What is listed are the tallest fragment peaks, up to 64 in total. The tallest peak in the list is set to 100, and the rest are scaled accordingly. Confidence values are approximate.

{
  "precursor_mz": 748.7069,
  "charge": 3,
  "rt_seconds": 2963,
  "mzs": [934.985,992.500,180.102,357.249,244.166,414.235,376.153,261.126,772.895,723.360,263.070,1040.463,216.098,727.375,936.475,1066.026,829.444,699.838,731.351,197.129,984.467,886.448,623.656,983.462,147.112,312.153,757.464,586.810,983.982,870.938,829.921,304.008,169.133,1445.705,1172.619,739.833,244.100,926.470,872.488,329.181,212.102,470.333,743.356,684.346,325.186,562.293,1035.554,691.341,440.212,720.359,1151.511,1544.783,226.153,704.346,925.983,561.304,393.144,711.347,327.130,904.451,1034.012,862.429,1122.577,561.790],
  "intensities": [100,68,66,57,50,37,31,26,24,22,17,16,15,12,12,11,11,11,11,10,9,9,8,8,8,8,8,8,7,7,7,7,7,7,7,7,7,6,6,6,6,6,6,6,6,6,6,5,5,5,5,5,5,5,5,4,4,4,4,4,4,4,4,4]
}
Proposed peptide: IM(ox)DPNIVGSEHYDVARGVQK
Est. probability: 99%
Modified residues: oxidation on M2; Elemental formula: C96H154N28O32S; Theoretical neutral mass: 2243.1005 Da; Share of listed intensity explained: 57%; Bond coverage: 12 of 19; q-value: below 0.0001
Fragment matches: 934.985 is y(17) 2+ | 992.500 is y(18) 2+ | 414.235 is y(4)-NH3 | 376.153 is b(3) | 261.126 is b(2) | 772.895 is y(14) 2+ | 723.360 is y(13) 2+ | 263.070 is int M(ox)D | 727.375 is precursor-CH4SO 3+ | 1066.026 is y(19) 2+ | 829.444 is y(15) 2+ | 197.129 is b(2)-CH4SO | 886.448 is y(16) 2+ | 623.656 is y(17) 3+ | 147.112 is y(1) | 312.153 is b(3)-CH4SO | 757.464 is y(7) | 586.810 is y(10) 2+ | 983.982 is y(18)-NH3 2+ | 1445.705 is y(13) | 1172.619 is y(10) | 926.470 is y(17)-NH3 2+ | 872.488 is y(8) | 212.102 is int PN | 325.186 is int PNI | 1035.554 is y(9) | 440.212 is int DPNI | 1544.783 is y(14) | 925.983 is y(17)-H2O 2+ | 327.130 is int DPN | 1034.012 is y(19)-CH4SO 2+

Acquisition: The analysed material came from Bos taurus. Recorded for this sample: material: testes parenchyma. Protein cleavage by trypsin. Instrument and fragmentation method: Q Exactive, HCD.